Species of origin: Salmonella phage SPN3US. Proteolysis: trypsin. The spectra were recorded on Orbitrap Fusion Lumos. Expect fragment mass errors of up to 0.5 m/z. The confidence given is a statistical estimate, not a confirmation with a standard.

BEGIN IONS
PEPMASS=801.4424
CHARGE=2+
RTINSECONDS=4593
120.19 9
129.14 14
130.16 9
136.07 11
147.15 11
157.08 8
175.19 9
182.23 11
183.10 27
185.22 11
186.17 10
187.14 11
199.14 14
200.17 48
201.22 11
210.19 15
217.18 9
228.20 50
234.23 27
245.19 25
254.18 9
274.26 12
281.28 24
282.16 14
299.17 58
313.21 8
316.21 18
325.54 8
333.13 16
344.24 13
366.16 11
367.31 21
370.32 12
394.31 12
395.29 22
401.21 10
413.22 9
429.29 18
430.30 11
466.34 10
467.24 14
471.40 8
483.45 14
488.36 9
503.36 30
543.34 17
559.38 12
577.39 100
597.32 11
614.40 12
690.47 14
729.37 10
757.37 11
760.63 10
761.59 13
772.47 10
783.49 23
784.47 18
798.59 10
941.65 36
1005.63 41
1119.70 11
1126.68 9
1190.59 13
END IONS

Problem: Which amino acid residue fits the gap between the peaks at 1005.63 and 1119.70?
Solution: It works out to 114.07, which fits asparagine (N) (residue mass 114.04).

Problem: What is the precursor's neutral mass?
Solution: 1600.870 Da, i.e. (m/z − 1.00728) × 2.

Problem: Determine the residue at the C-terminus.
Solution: The residue is lysine (K).

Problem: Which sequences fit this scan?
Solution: QVAIANPM(ox)ALPFVSK
Chance of being right: 0.99

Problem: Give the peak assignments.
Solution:
imm(F) 120.19
y1-H2O 129.14
y1 147.15
a2 200.17
b2-H2O 210.19
y2-NH3 217.18
b2 228.20
y2 234.23
b3-H2O 281.28
b3 299.17
y3-NH3 316.21
y3 333.13
b4-H2O 394.31
b4-NH3 395.29
b5-NH3 466.34
b5 483.45
y9 2+ 503.36
y5-H2O 559.38
y5 577.39
b6 597.32
y6 690.47
y7 761.59
y9 1005.63
y10 1119.70
y11 1190.59

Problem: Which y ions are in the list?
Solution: y1, y2, y3, y5, y6, y7, y9, y10 and y11.

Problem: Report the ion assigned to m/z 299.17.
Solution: The annotation at m/z 299.17 is b3, which stands for the first 3 residues (QVA), charge 1+.